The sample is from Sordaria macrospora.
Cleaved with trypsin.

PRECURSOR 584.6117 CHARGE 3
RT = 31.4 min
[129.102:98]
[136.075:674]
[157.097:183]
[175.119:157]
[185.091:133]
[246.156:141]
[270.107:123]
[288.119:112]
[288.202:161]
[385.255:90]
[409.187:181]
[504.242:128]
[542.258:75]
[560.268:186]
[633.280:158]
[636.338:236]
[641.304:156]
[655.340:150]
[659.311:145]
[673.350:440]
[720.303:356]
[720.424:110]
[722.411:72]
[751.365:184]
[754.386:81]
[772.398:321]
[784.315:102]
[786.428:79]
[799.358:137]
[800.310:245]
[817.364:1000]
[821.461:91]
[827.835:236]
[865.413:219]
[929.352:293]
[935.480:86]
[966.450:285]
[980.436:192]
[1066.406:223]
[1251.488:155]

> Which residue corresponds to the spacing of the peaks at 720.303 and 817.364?
The observed gap, 97.061, agrees with the residue mass of proline (P), 97.053.

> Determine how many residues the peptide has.
14 residues in total.

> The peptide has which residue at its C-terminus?
The residue is arginine (R).

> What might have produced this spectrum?
KEWQSIYPSEEEAR, firm, 99%

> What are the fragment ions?
136.075 -> Imm-Y | 157.097 -> int PS-28 | 175.119 -> y(1) | 185.091 -> int PS | 246.156 -> y(2) | 409.187 -> y(7)(2+) | 504.242 -> y(4) | 560.268 -> b(9)(2+) | 633.280 -> y(5) | 641.304 -> b(5)-18 | 659.311 -> b(5) | 720.303 -> y(6) | 754.386 -> b(6)-18 | 772.398 -> b(6) | 799.358 -> y(7)-18 | 817.364 -> y(7) | 980.436 -> y(8)
Apparently also in the isolation window: SGKGETIITNDGSTMLK (3+), giving 636.338 -> y(6) | 673.350 -> b(7) | 751.365 -> y(7) | 786.428 -> b(8) | 966.450 -> y(9)